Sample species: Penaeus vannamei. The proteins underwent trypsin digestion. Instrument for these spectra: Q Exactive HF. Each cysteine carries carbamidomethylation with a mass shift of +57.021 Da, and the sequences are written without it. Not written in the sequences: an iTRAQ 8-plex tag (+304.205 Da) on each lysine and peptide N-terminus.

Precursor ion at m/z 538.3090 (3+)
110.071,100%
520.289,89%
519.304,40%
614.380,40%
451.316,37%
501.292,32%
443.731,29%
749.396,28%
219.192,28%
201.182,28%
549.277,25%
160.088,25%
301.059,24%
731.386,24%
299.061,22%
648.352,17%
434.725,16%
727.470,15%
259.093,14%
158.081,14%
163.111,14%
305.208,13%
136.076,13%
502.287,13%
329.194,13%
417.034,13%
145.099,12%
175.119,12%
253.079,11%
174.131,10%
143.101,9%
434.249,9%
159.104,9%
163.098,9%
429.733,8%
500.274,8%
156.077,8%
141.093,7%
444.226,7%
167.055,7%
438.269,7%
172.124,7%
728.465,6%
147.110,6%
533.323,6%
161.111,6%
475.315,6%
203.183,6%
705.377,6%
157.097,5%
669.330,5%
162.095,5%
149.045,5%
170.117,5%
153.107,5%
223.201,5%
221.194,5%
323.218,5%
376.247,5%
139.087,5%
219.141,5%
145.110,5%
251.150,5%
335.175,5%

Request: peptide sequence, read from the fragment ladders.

With m/z 538.3090 and charge 3+, the precursor has a neutral mass of 1611.905 Da.

From a start of water plus a proton (19.018), the y ions read from the C-terminal end:
y1 451.316: +432.298 = K(+304.21)
y2 614.380: +163.064 = Y
y3 727.470: +113.090 = L/I
Spacing between the final y ion and MH+: 885.44 = an open gap

For the b series, read from the N-terminus and start from a proton (1.007):
b1 434.249: +433.242 = E with the terminal +304.21
b2 549.277: +115.028 = D
b3 648.352: +99.075 = V
b4 749.396: +101.044 = T

Across the two ladders, b 749.396 to the complement of y 727.470: 137.05 = H

For the matched peptide, EDVTHLYK, the calculated mass is 1611.908 Da. Telling L from I takes more than these masses.

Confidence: 99%
Matched peaks: immonium H at 110.071, immonium Y at 136.076, b1 at 434.249, b5-H2O++ at 434.725, b5++ at 443.731, y1 at 451.316, b6++ at 500.274, b2 at 549.277, y2 at 614.380, b3 at 648.352, y3 at 727.470, b4-H2O at 731.386, b4 at 749.396